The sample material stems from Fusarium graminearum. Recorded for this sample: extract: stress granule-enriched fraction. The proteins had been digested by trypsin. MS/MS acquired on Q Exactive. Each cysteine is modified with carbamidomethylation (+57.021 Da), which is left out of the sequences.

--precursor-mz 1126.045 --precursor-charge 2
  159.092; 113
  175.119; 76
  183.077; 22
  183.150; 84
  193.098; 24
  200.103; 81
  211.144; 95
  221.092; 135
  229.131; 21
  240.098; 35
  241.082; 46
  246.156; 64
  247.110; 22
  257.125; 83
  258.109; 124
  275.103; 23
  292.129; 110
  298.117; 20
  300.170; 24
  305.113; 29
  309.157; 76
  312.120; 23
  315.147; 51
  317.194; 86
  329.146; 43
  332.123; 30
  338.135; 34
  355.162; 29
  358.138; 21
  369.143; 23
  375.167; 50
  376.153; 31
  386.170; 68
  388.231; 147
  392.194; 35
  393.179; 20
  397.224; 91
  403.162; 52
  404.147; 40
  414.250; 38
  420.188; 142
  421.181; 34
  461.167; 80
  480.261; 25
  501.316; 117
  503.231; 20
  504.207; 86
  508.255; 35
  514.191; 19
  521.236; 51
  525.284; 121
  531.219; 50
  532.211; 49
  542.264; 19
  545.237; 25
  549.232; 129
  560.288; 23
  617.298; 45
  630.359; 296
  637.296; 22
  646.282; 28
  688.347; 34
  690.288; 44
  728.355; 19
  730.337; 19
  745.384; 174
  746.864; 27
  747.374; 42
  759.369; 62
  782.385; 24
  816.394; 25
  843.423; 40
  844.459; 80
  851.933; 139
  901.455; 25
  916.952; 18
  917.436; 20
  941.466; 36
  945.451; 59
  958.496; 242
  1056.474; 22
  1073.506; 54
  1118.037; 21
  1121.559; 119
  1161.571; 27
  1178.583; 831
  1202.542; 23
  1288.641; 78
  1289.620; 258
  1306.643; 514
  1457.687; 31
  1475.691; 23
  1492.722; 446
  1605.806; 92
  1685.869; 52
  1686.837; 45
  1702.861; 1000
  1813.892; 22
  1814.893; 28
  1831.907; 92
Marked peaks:
- 175.12: y1+
- 246.16: y2+
- 317.19: y3+
- 388.23: y4+
- 501.32: y5+
- 630.36: y6+
- 745.38: y7+
- 844.46: y8+
- 958.50: y9+
- 1121.56: y10+
- 1178.58: y11+
- 1306.64: y12+
- 1492.72: y13+
- 746.86: y13++
- 1605.81: y14+
- 1702.86: y15+
- 851.93: y15++
- 1831.91: y16+
- 221.09: b2+
- 292.13: b3+
- 420.19: b4+
- 549.23: b5+
- 646.28: b6+
- 759.37: b7+
- 945.45: b8+
- 1073.51: b9+
- 229.13: y2-NH3+
- 300.17: y3-NH3+
- 728.36: y7-NH3+
- 941.47: y9-NH3+
- 1288.64: y12-H2O+
- 1289.62: y12-NH3+
- 1475.69: y13-NH3+
- 843.42: y15-NH3++
- 1813.89: y16-H2O+
- 403.16: b4-NH3+
- 531.22: b5-H2O+
- 532.21: b5-NH3+
- 1056.47: b9-NH3+
- 193.10: a2+
- 392.19: a4+
- 521.24: a5+
- 183.15: int PL-CO
- 200.10: int AQ
- 211.14: int PL
- 240.10: int QE-H2O
- 257.13: int GAQ
- 258.11: int QE
- 315.15: int WQ
- 329.15: int AQE
- 355.16: int QEP
- 386.17: int GAQE
- 397.22: int PLW
- 525.28: int PLWQ
- 159.09: imm W
- 1814.89: y16-H2O+ 13C
Call: YGAQEPLWQGYNVDEIAAAR
ID confidence: 0.99
Mods: none
Theoretical neutral mass: 2250.0705 Da
Protein's organism: Gibberella zeae
Precursor neutral mass: 2250.075 Da